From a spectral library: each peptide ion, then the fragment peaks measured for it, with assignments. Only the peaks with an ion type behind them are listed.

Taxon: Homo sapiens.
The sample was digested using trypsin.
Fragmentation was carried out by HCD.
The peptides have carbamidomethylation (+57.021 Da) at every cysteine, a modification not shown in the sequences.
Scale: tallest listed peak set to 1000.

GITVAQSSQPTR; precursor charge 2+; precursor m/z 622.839
<pre>
143.119|159 "a2"
171.113|185 "b2"
173.129|164 "internal-TV-CO"
201.125|142 "internal-TV"
254.152|279 "b3-H2O"
272.162|303 "b3"
353.220|193 "b4-H2O"
373.220|247 "y3"
478.751|40 "y9-NH3++"
501.276|76 "y4"
588.318|211 "y5"
675.345|472 "y6"
803.404|476 "y7"
857.415|69 "y8-NH3"
874.444|1000 "y8"
973.519|275 "y9"
1074.561|126 "y10"
</pre>
Estimated confidence: 0.99

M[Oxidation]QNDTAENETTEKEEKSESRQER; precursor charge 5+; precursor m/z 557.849
<pre>
175.119|600 "y1"
276.101|465 "b2"
338.180|660 "y5++"
505.168|543 "b4"
510.267|507 "y8++"
545.936|644 "y13+++"
574.785|472 "y9++"
579.619|1000 "y14+++"
639.306|833 "y10++"
660.647|659 "y16+++"
677.257|478 "b6"
767.875|636 "y12++"
868.924|484 "y14++"
869.426|679 "y14++ M+1"
</pre>
Estimated confidence: 0.99